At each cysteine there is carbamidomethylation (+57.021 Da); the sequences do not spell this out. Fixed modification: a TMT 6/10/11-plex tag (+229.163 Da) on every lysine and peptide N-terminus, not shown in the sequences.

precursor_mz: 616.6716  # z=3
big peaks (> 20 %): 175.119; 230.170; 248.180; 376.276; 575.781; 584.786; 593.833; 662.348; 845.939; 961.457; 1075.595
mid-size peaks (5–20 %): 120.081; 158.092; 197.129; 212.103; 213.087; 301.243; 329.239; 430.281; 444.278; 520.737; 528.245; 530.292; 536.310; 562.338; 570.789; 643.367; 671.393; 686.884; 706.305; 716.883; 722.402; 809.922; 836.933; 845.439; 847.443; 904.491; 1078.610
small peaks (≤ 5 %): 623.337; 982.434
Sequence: WNKPSDVSATER
Conf.: 0.99
PTMs: only the fixed ones; Mass error: -0.7 ppm; Bond coverage: 8 of 11; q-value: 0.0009; Protein: USP6 N-terminal-like protein (USP6NL, Q92738); Protein positions: 487-498; Taxon: Homo sapiens; Precursor neutral mass: 1846.993 Da; Residues whose order the peaks leave open: P4-D6, T10-E11
Ion assignments: {"tag ion": 230.170, "y_1": 175.119, "y_6": 662.348, "b_6++": 593.833, "y_9": 961.457, "b_3++": 444.278, "b_8++": 686.884, "y_11++": 716.883, "y_1-NH3": 158.092, "b_9++": 722.402, "b_2": 530.292, "b_7++": 643.367}

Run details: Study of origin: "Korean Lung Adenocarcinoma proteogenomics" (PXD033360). Sample organism: Homo sapiens. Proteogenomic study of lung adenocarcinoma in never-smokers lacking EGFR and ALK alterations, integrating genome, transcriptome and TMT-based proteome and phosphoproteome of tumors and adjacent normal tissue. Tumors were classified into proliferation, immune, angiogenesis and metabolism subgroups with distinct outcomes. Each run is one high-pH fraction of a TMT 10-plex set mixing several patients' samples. Sample details: material: lung tissue; clinical group: never-smoker lung adenocarcinoma without EGFR or ALK alteration; extract: tryptic peptides, high-pH reversed-phase fraction, global proteome; fraction: 11. Protein cleavage by trypsin. Mass spectrometer: Q Exactive. Fragmentation method: HCD.